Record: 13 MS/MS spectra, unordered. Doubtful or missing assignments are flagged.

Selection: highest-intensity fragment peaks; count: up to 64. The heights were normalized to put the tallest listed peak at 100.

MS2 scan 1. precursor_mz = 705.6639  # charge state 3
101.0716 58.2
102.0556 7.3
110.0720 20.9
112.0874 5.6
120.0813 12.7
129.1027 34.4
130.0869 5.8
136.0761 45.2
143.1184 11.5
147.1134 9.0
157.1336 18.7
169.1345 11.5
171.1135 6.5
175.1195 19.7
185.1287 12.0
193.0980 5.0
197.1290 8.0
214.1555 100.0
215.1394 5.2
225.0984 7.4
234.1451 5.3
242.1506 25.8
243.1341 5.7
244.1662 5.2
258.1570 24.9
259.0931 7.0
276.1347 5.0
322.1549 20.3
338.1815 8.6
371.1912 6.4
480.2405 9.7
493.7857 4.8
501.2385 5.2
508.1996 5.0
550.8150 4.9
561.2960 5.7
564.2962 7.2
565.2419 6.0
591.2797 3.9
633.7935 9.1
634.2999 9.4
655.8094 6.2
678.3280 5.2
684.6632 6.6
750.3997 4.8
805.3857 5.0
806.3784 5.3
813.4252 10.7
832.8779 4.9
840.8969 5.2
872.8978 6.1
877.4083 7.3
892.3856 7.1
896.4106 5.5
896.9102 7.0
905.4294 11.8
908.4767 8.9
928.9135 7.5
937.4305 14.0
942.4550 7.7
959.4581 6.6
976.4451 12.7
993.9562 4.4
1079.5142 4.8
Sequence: (cam)-ALEEETKNHEAQIQDM(ox)R, probability 80%
Fragment annotation:
- y1, 175.1195
- y2, 322.1549
- y4, 565.2419
- y5, 678.3280
- y6, 806.3784
- y7, 877.4083
- y14^2, 872.8978
- y15^2, 937.4305
- y16^2, 993.9562
- b2, 242.1506
- b3, 371.1912
- y2-CH4SO, 258.1570
- y4-CH4SO, 501.2385
- y7-CH4SO, 813.4252
- y14-CH4SO^2, 840.8969
- y15-CH4SO^2, 905.4294
- y15-NH3^2, 928.9135
- a1, 101.0716
- a2, 214.1555
- int(LE-CO), 215.1394
- int(LE), 243.1341
- int(EE), 259.0931
- imm. E, 102.0556
- imm. H, 110.0720
- imm. R-NH3, 112.0874

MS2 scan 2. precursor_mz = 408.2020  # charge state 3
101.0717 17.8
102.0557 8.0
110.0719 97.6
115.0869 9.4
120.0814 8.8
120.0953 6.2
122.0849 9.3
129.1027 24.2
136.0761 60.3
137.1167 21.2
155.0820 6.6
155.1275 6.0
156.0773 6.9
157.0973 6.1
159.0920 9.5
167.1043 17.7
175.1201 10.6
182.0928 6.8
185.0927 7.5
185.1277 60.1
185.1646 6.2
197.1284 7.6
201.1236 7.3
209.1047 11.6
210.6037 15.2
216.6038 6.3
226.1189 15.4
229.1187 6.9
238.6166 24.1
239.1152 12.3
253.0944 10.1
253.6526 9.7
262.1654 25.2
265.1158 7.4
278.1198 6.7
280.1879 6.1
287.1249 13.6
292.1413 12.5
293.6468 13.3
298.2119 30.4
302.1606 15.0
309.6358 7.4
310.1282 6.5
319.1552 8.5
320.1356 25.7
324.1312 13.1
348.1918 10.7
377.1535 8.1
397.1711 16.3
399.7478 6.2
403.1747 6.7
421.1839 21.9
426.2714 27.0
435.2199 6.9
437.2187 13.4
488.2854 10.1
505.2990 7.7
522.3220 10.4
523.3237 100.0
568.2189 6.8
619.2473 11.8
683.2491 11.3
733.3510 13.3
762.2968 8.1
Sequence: QAHTM(ox)DPQLR(+10), probability 75%
Fragment annotation:
- y1, 185.1277
- y2, 298.2119
- y3, 426.2714
- y4, 523.3237
- y4^2, 262.1654
- y4-NH3^2, 253.6526
- b2-H2O, 182.0928
- b3-H2O, 319.1552
- b3-NH3, 320.1356
- b4-NH3, 421.1839
- b4-H2O^2, 210.6037
- b5-NH3, 568.2189
- b6-NH3, 683.2491
- a1, 101.0717
- int(AH), 209.1047
- int(PQ), 226.1189
- int(HT), 239.1152
- imm. H, 110.0719

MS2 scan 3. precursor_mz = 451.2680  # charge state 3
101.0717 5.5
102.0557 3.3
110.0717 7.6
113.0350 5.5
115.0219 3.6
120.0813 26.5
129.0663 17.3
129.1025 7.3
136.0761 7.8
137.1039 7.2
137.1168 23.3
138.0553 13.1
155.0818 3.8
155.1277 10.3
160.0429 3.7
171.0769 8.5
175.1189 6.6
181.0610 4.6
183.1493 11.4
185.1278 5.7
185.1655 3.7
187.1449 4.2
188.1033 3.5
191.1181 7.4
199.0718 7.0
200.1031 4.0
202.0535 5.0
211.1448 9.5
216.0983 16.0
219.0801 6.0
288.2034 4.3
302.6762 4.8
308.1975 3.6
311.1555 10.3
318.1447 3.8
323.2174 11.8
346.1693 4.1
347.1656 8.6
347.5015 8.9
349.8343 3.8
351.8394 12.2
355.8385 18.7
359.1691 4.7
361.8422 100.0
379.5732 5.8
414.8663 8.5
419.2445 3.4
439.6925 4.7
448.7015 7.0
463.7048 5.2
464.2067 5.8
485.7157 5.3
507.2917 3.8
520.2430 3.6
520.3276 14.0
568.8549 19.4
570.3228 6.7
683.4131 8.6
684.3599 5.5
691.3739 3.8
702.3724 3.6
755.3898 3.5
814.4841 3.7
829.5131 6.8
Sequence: TNPPLIQEK(+8)PAK(+8), probability 45%
Fragment annotation:
- y1, 155.1277
- y3, 323.2174
- y7, 829.5131
- y9^2, 520.3276
- y10^2, 568.8549
- y10^3, 379.5732
- b2, 216.0983
- y1-H2O, 137.1168
- b2-NH3, 199.0718
- a2, 188.1033
- imm. Q, 101.0717
- imm. E, 102.0557

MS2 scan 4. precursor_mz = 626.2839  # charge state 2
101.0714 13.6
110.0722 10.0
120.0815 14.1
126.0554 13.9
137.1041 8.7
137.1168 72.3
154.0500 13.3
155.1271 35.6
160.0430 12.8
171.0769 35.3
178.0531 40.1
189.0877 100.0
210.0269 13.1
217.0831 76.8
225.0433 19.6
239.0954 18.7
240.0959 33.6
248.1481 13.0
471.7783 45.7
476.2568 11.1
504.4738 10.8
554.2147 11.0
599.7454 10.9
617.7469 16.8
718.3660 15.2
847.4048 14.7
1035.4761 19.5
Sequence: SESTENQSYAK(+8), probability 99%
PTMs: a heavy SILAC label on K11; Matched intensity: 51%
Fragment annotation:
- y1, 155.1271
- y4, 476.2568
- y6, 718.3660
- y7, 847.4048
- y9, 1035.4761
- b2, 217.0831
- y1-H2O, 137.1168
- a2, 189.0877
- imm. Q, 101.0714

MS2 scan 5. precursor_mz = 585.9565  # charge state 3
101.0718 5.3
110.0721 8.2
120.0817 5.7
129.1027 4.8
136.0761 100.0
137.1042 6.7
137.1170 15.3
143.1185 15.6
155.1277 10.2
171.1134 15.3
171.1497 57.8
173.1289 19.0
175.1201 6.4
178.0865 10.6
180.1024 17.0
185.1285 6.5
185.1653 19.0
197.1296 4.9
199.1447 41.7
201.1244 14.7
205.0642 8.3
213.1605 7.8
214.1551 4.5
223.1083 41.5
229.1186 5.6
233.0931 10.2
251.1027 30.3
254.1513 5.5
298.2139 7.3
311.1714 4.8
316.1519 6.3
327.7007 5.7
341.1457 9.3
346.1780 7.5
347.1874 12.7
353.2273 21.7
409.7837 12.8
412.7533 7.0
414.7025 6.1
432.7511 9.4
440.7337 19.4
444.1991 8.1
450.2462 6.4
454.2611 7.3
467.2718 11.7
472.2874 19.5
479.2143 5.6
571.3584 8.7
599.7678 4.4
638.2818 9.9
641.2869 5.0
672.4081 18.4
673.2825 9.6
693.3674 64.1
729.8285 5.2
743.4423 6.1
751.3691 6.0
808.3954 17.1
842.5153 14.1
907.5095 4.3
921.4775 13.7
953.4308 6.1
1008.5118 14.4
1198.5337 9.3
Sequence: VVVLM(ox)GSTSDLGHC(cam)EK(+8), probability 99%
PTMs: oxidation on M5, carbamidomethylation on C14 and a heavy SILAC label on K16; Matched intensity: 23%
Fragment annotation:
- y1, 155.1277
- y3, 444.1991
- y5, 638.2818
- y6, 751.3691
- y8, 953.4308
- y11, 1198.5337
- y11^2, 599.7678
- y12^2, 673.2825
- y13^2, 729.8285
- b2, 199.1447
- b3, 298.2139
- y1-H2O, 137.1170
- y12-CH4SO^2, 641.2869
- a2, 171.1497
- int(SDL), 316.1519
- imm. H, 110.0721

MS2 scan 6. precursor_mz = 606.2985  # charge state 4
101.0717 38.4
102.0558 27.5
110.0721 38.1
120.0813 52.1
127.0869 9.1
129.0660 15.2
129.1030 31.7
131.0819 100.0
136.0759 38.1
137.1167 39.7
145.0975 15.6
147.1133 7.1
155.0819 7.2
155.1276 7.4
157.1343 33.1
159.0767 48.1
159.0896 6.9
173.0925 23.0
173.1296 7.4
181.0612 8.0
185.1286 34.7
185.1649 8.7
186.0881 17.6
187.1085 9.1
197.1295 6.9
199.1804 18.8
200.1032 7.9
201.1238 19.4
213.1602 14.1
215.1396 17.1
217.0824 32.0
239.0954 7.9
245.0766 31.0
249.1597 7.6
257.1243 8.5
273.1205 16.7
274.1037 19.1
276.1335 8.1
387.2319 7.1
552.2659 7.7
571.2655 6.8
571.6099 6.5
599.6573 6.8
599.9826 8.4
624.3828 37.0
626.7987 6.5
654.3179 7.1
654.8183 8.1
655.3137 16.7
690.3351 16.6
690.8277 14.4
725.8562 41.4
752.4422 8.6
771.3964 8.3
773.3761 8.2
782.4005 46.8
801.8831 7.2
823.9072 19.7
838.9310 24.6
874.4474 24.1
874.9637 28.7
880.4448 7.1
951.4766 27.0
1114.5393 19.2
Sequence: SADESGQALLAAGHYASDEVR(+10)EK(+8), probability 99%
PTMs: a heavy SILAC label on R21 and a heavy SILAC label on K23; Matched intensity: 48%
Fragment annotation:
- y1, 155.1276
- y7, 880.4448
- y8, 951.4766
- y12^2, 690.3351
- y13^2, 725.8562
- y14^2, 782.4005
- y15^2, 838.9310
- y16^2, 874.4474
- b2, 159.0767
- b3, 274.1037
- b12, 1114.5393
- b14^2, 654.8183
- y1-H2O, 137.1167
- a2, 131.0819
- int(AAG), 200.1032
- int(GQA), 257.1243
- int(SGQ), 273.1205
- imm. Q, 101.0717
- imm. E, 102.0558
- imm. H, 110.0721
- imm. Y, 136.0759

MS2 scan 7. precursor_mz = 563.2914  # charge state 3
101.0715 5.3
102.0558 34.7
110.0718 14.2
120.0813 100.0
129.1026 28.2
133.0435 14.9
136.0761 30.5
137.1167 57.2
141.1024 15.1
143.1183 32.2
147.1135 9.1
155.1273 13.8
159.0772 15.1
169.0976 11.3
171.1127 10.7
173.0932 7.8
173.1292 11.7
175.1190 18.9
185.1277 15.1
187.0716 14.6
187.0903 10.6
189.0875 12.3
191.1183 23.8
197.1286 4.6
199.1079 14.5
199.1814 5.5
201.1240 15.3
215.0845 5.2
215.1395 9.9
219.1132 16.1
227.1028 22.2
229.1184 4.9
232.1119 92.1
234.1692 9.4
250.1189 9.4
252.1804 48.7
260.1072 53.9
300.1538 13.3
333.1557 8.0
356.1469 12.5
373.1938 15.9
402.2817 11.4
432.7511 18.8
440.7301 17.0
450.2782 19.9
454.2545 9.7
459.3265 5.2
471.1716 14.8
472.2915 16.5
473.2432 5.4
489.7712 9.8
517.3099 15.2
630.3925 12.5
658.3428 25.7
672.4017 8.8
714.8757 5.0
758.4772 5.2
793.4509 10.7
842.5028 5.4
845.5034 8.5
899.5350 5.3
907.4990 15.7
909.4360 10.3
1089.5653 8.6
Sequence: C(cam)VLPEEDSGELAK(+8)PK(+8), probability 99%
PTMs: carbamidomethylation on C1, a heavy SILAC label on K13 and a heavy SILAC label on K15; Matched intensity: 41%
Fragment annotation:
- y1, 155.1273
- y2, 252.1804
- y4, 459.3265
- y7, 758.4772
- y8, 845.5034
- y10, 1089.5653
- y12^2, 658.3428
- y13^2, 714.8757
- b2, 260.1072
- b3, 373.1938
- y1-H2O, 137.1167
- y2-H2O, 234.1692
- a1, 133.0435
- a2, 232.1119
- int(GEL), 300.1538
- int(PEE), 356.1469
- int(ELAK(+8)), 450.2782
- int(PEED), 471.1716
- imm. E, 102.0558

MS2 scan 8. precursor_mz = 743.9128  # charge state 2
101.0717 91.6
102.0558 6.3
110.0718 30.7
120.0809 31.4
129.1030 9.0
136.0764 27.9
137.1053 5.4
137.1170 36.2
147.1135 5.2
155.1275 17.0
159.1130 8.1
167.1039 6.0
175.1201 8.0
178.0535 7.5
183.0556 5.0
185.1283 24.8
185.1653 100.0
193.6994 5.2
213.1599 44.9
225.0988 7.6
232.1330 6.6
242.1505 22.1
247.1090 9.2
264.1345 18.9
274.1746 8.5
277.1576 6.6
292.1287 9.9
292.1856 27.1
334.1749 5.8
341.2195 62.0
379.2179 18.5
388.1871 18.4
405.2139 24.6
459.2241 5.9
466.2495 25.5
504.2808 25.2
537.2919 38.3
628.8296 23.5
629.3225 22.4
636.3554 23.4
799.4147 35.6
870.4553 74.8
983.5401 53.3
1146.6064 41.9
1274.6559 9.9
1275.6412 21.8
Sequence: VIQYLAYVASSHK(+8), probability 99%
PTMs: a heavy SILAC label on K13; Matched intensity: 85%
Fragment annotation:
- y1, 155.1275
- y2, 292.1856
- y3, 379.2179
- y4, 466.2495
- y5, 537.2919
- y6, 636.3554
- y7, 799.4147
- y8, 870.4553
- y9, 983.5401
- y10, 1146.6064
- y11, 1274.6559
- b2, 213.1599
- b3, 341.2195
- b4, 504.2808
- y1-H2O, 137.1170
- y2-H2O, 274.1746
- y11-H2O^2, 628.8296
- y11-NH3^2, 629.3225
- a2, 185.1653
- int(LA), 185.1283
- int(SH), 225.0988
- int(IQ), 242.1505
- int(QY-CO), 264.1345
- int(QY), 292.1287
- int(AYV), 334.1749
- int(IQY), 405.2139
- imm. Q, 101.0717
- imm. H, 110.0718
- imm. Y, 136.0764

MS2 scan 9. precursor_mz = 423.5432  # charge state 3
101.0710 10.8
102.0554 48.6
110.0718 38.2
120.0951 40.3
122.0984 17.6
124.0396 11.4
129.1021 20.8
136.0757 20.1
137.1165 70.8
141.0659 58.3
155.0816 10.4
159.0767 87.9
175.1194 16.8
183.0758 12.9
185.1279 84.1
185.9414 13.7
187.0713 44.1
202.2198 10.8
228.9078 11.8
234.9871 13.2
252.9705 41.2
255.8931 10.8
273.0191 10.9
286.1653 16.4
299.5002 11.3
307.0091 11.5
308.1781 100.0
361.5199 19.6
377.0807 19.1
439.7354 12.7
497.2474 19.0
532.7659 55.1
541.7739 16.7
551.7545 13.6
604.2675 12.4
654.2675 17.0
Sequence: none found

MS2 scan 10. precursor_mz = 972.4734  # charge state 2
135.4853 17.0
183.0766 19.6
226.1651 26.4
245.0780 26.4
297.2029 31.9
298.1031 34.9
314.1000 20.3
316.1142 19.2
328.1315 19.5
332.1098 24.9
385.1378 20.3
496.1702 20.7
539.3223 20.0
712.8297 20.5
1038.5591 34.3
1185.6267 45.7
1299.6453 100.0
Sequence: EADESLNFEEQILEAAK(+8), probability 90%
PTMs: a heavy SILAC label on K17; Matched intensity: 61%
Fragment annotation:
- y2, 226.1651
- y3, 297.2029
- y5, 539.3223
- y9, 1038.5591
- y10, 1185.6267
- b3, 316.1142
- b2-H2O, 183.0766
- b3-H2O, 298.1031
- int(DE), 245.0780
- int(DES-H2O), 314.1000
- int(DES), 332.1098

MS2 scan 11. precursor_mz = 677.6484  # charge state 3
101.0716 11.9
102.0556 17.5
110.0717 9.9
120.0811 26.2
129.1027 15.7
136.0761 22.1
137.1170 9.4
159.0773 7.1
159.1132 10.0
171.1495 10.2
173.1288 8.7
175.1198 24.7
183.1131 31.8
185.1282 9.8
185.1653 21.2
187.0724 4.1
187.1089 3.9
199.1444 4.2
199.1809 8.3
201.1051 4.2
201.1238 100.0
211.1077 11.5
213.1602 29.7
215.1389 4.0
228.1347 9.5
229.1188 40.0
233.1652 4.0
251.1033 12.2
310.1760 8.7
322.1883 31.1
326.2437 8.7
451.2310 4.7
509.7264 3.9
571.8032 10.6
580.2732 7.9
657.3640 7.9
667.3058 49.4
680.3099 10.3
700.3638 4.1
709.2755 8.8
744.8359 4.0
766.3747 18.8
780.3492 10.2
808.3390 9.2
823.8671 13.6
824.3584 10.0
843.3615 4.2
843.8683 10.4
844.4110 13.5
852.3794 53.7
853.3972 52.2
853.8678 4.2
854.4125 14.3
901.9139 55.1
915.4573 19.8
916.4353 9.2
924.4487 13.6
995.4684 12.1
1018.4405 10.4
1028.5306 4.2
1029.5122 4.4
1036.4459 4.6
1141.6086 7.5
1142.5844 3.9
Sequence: EVVGSAEAGVDAASVSEEFR with a sodium ion in place of a proton (+21.982 Da); the site is not settled, probability 90%
Fragment annotation:
- y1, 175.1198
- y2, 322.1883
- y3, 451.2310
- y4, 580.2732
- y5, 667.3058
- y6, 766.3747
- y8, 924.4487
- y14^2, 744.8359
- y15^2, 780.3492
- y16^2, 823.8671
- y17^2, 852.3794
- y18^2, 901.9139
- b2, 229.1188
- y17-NH3^2, 843.8683
- b2-H2O, 211.1077
- b3-H2O, 310.1760
- b11-H2O, 1018.4405
- a1, 102.0556
- a2, 201.1238
- int(SA), 159.0773
- int(SV-CO), 159.1132
- int(VV-CO), 171.1495
- int(DA), 187.0724
- int(SV), 187.1089
- int(VV), 199.1444
- int(AGV), 228.1347
- imm. F, 120.0811

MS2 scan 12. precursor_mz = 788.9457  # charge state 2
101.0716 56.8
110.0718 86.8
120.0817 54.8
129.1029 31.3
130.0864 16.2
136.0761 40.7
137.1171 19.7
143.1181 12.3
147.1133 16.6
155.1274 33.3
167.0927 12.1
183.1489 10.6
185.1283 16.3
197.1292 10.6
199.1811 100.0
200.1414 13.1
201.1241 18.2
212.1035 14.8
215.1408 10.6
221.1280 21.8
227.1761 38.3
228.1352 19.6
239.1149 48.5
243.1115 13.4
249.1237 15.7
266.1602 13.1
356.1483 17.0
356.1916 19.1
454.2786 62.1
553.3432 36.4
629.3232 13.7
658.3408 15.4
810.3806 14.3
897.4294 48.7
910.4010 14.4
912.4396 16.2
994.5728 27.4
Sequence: LNQNLNDVLVGLEK(+8), probability 90%
PTMs: a heavy SILAC label on K14; Matched intensity: 29%
Fragment annotation:
- y1, 155.1274
- y4, 454.2786
- y5, 553.3432
- y9, 994.5728
- b2, 228.1352
- b3, 356.1916
- y1-H2O, 137.1171
- y2-H2O, 266.1602
- a2, 200.1414
- imm. Q, 101.0716

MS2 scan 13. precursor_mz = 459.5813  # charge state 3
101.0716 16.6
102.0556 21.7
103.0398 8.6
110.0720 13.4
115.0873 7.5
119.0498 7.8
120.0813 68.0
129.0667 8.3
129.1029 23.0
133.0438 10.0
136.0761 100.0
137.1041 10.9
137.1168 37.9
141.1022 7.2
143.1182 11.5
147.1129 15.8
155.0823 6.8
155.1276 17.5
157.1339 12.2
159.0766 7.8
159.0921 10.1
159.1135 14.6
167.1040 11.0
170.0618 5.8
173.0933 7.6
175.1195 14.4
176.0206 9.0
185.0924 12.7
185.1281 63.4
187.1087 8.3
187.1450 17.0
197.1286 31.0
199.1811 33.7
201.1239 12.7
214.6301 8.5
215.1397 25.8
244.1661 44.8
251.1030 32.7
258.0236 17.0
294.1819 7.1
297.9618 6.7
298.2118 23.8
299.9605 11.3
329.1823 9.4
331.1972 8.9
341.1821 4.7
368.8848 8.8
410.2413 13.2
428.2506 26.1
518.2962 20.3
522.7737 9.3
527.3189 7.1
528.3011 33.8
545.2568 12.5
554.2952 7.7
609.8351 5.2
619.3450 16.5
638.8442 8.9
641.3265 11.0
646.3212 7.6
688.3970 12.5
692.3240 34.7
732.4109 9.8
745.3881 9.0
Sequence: TGYPYR(+10)YPALR(+10), probability 25%
Fragment annotation:
- y1, 185.1281
- y2, 298.2118
- y8^2, 528.3011
- y9^2, 609.8351
- b2, 159.0766
- imm. Y, 136.0761

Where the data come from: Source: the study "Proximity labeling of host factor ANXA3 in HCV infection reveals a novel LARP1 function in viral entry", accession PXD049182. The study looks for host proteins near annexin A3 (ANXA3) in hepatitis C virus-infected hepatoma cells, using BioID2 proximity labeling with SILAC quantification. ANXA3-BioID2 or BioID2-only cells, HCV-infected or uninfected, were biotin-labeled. Experimental condition: organism: Homo sapiens; hepatitis C virus; strain: Huh7.5; material: cell lysate streptavidin pull-down; extract: biotinylated proteins, streptavidin enrichment, in-gel trypsin digest. The peptides result from digestion with trypsin. Acquisition: HCD on Q Exactive.